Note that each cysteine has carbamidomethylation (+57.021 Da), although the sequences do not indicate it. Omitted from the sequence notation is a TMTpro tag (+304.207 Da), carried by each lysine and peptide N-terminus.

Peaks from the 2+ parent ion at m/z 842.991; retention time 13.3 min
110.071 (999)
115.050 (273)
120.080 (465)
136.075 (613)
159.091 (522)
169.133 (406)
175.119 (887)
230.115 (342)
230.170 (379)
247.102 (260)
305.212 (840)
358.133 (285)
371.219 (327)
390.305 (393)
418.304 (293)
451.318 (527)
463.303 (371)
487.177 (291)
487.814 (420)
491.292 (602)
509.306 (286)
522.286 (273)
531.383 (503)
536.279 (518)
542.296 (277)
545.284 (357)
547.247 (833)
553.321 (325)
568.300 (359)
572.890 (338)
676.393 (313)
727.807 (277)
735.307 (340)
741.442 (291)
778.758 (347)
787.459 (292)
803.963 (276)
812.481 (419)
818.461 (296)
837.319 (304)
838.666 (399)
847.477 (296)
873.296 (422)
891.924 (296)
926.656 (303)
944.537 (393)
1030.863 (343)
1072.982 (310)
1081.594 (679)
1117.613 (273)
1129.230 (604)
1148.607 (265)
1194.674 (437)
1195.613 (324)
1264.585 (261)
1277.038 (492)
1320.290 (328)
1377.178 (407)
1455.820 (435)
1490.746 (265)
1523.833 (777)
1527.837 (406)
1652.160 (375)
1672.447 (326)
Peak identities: 175.119 (y1), 944.537 (y8), 1081.594 (y9), 1194.674 (y10), 491.292 (b1), 741.442 (b3), 812.481 (b4), 463.303 (a1), 110.071 (imm. H), 159.091 (imm. W), 305.212 (whole tag)
Peptide call: WIHALEETILR - 99%
Elemental formula: C72[13C]7H126N18[15N]2O20
Theoretical neutral mass: 1683.9633 Da
Share of listed intensity explained: 25%
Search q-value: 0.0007
Protein match: Oxysterol-binding protein-related protein 9 (OSBPL9, Q96SU4)
Residues: 90-100

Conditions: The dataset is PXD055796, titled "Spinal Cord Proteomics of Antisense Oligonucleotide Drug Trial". The sample comes from Homo sapiens. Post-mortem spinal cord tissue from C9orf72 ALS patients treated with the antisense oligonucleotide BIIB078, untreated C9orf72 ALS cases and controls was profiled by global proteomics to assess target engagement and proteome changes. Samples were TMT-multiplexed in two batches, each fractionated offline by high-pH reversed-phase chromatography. Sample conditions: run type: fraction series; material: spinal cord tissue; extract: high-pH reversed-phase peptide fraction; fraction: 06. Protein cleavage by trypsin. Mass spectrometer: Orbitrap Astral. Fragmentation method: HCD.